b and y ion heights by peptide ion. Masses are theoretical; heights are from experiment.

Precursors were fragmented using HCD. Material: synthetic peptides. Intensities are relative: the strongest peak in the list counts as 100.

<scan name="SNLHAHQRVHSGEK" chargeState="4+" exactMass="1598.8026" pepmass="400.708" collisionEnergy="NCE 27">
<mz_array>147.113 202.082 210.608 333.177 359.856 383.535 406.722 420.209 423.218 429.222 442.225 452.225 466.916 470.752 485.240 504.931 539.281 557.268 574.800 590.808 634.324 643.329</mz_array>
<intensity_array>18 31 1 5 5 12 2 15 11 100 2 2 71 21 6 35 27 5 65 3 2 29</intensity_array>
<ion>"y1" "b2" "y4++" "y3" "y9+++" "y10+++" "y7++" "y4" "b11+++" "y11+++" "b12+++" "b4" "y12+++" "y8++" "b13+++" "y13+++" "y9++" "y5" "y10++" "b10++" "b11++" "y11++"</ion>
</scan>

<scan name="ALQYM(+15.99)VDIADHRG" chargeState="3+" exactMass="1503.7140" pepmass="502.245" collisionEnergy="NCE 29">
<mz_array>185.103 185.128 232.140 242.617 278.135 313.187 334.677 369.199 392.191 441.725 476.250 484.226 515.243 555.263 596.774 623.286 660.804 668.347 717.346 722.354 783.374 837.381 882.443 1029.478 1192.542</mz_array>
<intensity_array>3 51 6 4 11 15 13 100 11 17 5 41 30 67 73 6 36 31 3 2 45 5 32 9 2</intensity_array>
<ion>"y3++" "b2" "y2" "y4++" "y5++" "b3" "y6++" "y3" "y7++" "y8++" "b4" "y4" "y9++" "y5" "y10++" "b5" "y11++" "y6" "y12++" "b6" "y7" "b7" "y8" "y9" "y10"</ion>
</scan>

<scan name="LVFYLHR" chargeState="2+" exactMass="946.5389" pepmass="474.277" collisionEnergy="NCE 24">
<mz_array>175.119 213.160 312.178 360.228 368.200 417.735 425.262 523.292 588.325 735.394 834.462</mz_array>
<intensity_array>5 33 7 5 43 13 15 1 23 100 7</intensity_array>
<ion>"y1" "b2" "y2" "b3" "y5++" "y6++" "y3" "b4" "y4" "y5" "y6"</ion>
</scan>

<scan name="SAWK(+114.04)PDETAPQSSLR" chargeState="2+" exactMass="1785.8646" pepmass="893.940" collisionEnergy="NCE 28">
<mz_array>159.076 175.119 345.156 587.294 600.796 684.346 687.378 721.865 758.416 814.905 859.463 988.506 1100.501 1103.533 1200.585 1442.723</mz_array>
<intensity_array>1 1 6 22 1 1 12 16 4 8 4 5 2 4 100 2</intensity_array>
<ion>"b2" "y1" "b3" "b4" "y11++" "b5" "y6" "y12++" "y7" "y13++" "y8" "y9" "b9" "y10" "y11" "y12"</ion>
</scan>

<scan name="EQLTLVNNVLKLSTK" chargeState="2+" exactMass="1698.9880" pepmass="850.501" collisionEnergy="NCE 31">
<mz_array>147.113 248.160 258.108 335.193 371.193 448.277 472.240 558.343 576.372 585.324 614.885 665.409 684.393 689.456 721.951 785.980 788.524 902.567 912.479 1011.547 1016.610 1115.678 1228.762 1329.810 1365.810 1442.894 1452.842</mz_array>
<intensity_array>18 22 100 41 33 35 18 7 37 14 8 24 7 28 27 4 11 18 2 5 85 78 46 53 7 27 4</intensity_array>
<ion>"y1" "y2" "b2" "y3" "b3" "y4" "b4" "y10++" "y5" "b5" "y11++" "y12++" "b6" "y6" "y13++" "y14++" "y7" "y8" "b8" "b9" "y9" "y10" "y11" "y12" "b12" "y13" "b13"</ion>
</scan>

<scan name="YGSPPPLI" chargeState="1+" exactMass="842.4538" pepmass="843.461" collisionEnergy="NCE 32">
<mz_array>245.186 342.239 405.177 439.292 502.230 712.366</mz_array>
<intensity_array>2 12 5 100 6 5</intensity_array>
<ion>"y2" "y3" "b4" "y4" "b5" "b7"</ion>
</scan>

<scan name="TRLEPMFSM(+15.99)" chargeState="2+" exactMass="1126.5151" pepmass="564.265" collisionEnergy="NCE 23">
<mz_array>166.053 253.085 258.156 371.240 400.154 438.226 481.742 500.283 531.194 597.336 628.247 728.376 757.290 870.374 875.444 962.476</mz_array>
<intensity_array>48 85 2 2 26 4 6 64 2 3 54 43 1 2 100 47</intensity_array>
<ion>"y1" "y2" "b2" "b3" "y3" "b7++" "b8++" "b4" "y4" "b5" "y5" "b6" "y6" "y7" "b7" "b8"</ion>
</scan>

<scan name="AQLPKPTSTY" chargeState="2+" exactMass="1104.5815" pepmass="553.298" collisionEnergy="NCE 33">
<mz_array>182.081 200.103 283.129 313.187 370.161 397.208 453.750 471.209 568.261 696.356 793.409 823.467 906.493 924.515</mz_array>
<intensity_array>20 100 8 12 2 4 1 1 48 8 59 3 28 4</intensity_array>
<ion>"y1" "b2" "y2" "b3" "y3" "y7++" "y8++" "y4" "y5" "y6" "y7" "b8" "y8" "b9"</ion>
</scan>

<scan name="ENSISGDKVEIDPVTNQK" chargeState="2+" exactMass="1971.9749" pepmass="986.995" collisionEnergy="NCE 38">
<mz_array>147.113 244.093 275.171 331.125 389.214 490.262 686.383 801.410 930.453 1043.537 1059.495 1142.605 1287.606</mz_array>
<intensity_array>9 23 16 36 28 52 100 18 17 10 12 5 14</intensity_array>
<ion>"y1" "b2" "y2" "b3" "y3" "y4" "y6" "y7" "b9" "y9" "b10" "y10" "b12"</ion>
</scan>

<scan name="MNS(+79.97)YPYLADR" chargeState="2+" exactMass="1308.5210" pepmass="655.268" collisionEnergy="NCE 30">
<mz_array>175.119 246.091 290.146 361.183 367.695 413.089 449.227 474.267 637.330 734.383 897.446 1064.445</mz_array>
<intensity_array>8 14 3 12 13 7 2 7 9 100 11 6</intensity_array>
<ion>"y1" "b2" "y2" "y3" "y6++" "b3" "y7++" "y4" "y5" "y6" "y7" "y8"</ion>
</scan>

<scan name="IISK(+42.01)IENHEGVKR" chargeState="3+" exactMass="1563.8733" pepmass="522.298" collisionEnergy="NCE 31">
<mz_array>175.119 227.175 363.206 459.304 484.749 541.291 588.346 626.344 669.860 725.405 726.402 839.448 968.491 1081.575</mz_array>
<intensity_array>7 6 1 4 3 12 3 9 100 3 20 4 9 8</intensity_array>
<ion>"y1" "b2" "y6++" "y4" "y8++" "y9++" "y5" "y10++" "y11++" "y6" "y12++" "y7" "y8" "y9"</ion>
</scan>

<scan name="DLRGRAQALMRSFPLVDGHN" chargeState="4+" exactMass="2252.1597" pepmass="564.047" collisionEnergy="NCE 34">
<mz_array>133.061 229.118 270.120 271.122 299.675 327.141 335.193 376.190 399.222 423.572 442.168 442.241 452.582 491.283 501.605 533.956 541.237 556.803 571.651 604.674 643.016 654.321 662.023 669.379 693.353 707.709 751.373 800.430 992.531</mz_array>
<intensity_array>48 5 11 2 4 20 1 6 1 6 6 1 4 5 8 2 6 2 11 24 65 2 100 4 2 9 4 1 4</intensity_array>
<ion>"y1" "b2" "y2" "y5++" "b5++" "y3" "b6++" "y7++" "b7++" "b11+++" "y4" "b4" "b12+++" "b9++" "b13+++" "b14+++" "y5" "b10++" "b15+++" "b16+++" "b17+++" "y6" "b18+++" "b6" "y12++" "b19+++" "y7" "b14++" "b18++"</ion>
</scan>

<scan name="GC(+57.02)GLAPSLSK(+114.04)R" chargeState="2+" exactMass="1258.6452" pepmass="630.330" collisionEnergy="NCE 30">
<mz_array>175.119 218.059 275.081 388.165 401.233 436.751 459.202 504.289 601.819 617.373 704.405 801.458 872.495 985.579 1042.600</mz_array>
<intensity_array>2 8 18 6 12 4 8 4 2 3 5 100 37 3 12</intensity_array>
<ion>"y1" "b2" "b3" "b4" "y6++" "y7++" "b5" "y3" "y10++" "y4" "y5" "y6" "y7" "y8" "y9"</ion>
</scan>